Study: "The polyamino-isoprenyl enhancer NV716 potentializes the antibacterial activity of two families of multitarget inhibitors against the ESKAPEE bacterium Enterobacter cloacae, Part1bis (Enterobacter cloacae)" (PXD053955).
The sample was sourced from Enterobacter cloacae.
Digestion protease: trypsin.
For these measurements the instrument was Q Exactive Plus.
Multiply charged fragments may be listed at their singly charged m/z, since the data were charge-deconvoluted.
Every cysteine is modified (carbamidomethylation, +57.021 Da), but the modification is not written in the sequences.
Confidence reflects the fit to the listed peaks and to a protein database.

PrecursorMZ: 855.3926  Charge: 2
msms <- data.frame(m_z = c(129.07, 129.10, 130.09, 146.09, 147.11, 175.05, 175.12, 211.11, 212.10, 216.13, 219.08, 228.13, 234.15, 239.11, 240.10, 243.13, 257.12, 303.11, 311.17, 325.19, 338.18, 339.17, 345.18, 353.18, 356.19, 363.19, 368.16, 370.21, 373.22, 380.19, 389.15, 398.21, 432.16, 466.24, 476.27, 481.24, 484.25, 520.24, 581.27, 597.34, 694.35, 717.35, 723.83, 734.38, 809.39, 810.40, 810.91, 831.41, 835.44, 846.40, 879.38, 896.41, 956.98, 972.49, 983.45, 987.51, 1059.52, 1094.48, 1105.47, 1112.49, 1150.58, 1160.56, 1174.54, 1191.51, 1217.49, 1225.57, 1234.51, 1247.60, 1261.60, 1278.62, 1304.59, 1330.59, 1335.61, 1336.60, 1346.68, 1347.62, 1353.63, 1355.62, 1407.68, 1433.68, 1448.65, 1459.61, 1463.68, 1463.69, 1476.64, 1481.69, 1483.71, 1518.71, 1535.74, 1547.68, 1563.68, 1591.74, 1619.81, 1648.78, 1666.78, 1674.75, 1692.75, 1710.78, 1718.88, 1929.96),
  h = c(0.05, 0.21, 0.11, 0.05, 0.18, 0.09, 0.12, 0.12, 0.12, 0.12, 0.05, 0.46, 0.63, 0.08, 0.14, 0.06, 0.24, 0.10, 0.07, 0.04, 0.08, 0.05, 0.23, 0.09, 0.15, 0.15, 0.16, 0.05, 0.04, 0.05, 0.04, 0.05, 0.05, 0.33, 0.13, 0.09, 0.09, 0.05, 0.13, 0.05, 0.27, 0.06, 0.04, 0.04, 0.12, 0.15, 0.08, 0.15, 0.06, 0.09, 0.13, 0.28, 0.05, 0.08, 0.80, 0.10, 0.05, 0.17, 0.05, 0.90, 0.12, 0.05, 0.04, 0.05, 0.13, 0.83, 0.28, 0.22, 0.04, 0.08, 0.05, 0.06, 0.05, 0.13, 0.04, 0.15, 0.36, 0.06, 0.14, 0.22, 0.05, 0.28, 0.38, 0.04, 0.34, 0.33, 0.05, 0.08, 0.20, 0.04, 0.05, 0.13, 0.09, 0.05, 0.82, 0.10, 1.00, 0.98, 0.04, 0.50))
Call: (+43.01)-MQEQYRPEEIESK (confidence 90%)
Matched intensity: 26% | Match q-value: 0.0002 | Observed mass: 1708.771 Da | Order not shown by the fragments: P7-E8
What each peak is: 147.11 -> y1, 234.15 -> y2, 363.19 -> y3, 476.27 -> y4, 831.41 -> y7, 987.51 -> y8, 1150.58 -> y9, 1278.62 -> y10, 1407.68 -> y11, 1535.74 -> y12, 175.05 -> b1, 303.11 -> b2, 432.16 -> b3, 879.38 -> b6, 1105.47 -> b8, 1234.51 -> b9, 1347.62 -> b10, 1476.64 -> b11, 1563.68 -> b12, 129.10 -> y1-H2O, 130.09 -> y1-NH3, 216.13 -> y2-H2O, 345.18 -> y3-H2O, 1261.60 -> y10-NH3, 1518.71 -> y12-NH3, 1217.49 -> b9-NH3, 1330.59 -> b10-NH3, 1459.61 -> b11-NH3, 1448.65 -> a11, 846.40 -> parent-H2O++